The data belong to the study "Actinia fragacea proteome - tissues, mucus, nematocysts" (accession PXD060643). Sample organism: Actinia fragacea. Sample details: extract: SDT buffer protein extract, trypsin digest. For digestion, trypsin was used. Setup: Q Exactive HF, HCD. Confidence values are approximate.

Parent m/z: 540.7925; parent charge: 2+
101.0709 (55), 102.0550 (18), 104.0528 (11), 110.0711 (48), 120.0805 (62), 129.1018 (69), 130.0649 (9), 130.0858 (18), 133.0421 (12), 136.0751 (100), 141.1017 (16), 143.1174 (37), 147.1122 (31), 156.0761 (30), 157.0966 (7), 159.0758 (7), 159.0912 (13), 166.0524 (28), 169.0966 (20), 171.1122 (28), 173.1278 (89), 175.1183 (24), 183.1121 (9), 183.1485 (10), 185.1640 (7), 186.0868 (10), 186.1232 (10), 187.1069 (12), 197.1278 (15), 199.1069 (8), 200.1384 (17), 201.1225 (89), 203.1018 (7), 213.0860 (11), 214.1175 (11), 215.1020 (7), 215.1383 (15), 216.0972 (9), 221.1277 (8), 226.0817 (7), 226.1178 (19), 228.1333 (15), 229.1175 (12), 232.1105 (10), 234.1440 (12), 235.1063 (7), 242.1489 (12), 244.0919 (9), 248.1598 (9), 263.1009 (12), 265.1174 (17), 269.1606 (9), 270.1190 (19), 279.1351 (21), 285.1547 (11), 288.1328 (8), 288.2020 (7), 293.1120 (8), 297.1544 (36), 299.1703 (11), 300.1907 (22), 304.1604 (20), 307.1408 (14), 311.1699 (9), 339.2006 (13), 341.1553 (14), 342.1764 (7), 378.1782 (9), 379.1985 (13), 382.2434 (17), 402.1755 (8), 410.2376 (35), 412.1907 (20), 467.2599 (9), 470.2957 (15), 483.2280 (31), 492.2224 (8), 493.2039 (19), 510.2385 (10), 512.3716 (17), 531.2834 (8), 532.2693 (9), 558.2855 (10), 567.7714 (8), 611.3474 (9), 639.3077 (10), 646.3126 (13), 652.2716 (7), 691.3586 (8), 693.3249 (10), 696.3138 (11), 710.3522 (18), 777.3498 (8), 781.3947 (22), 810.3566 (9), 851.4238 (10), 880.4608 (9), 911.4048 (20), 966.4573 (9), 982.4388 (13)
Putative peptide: SLVANLAAANH (confidence 0.99)
Modifications: none
Explained intensity: 26%
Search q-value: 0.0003
Source protein: Adenosine kinase (LOC116298541, A0A6P8IBL1)
Residues: 140-150
Observed mass: 1079.570 Da
Specificity: one end was not made by the enzyme
Fragment annotation: 156.0761 (y1), 270.1190 (y2), 341.1553 (y3), 412.1907 (y4), 483.2280 (y5), 710.3522 (y7), 781.3947 (y8), 880.4608 (y9), 201.1225 (b2), 300.1907 (b3), 693.3249 (y7-NH3), 183.1121 (b2-H2O), 467.2599 (b5-H2O), 173.1278 (a2), 214.1175 (AAA internal), 285.1547 (VAN internal), 299.1703 (ANL internal), 110.0711 (imm(H))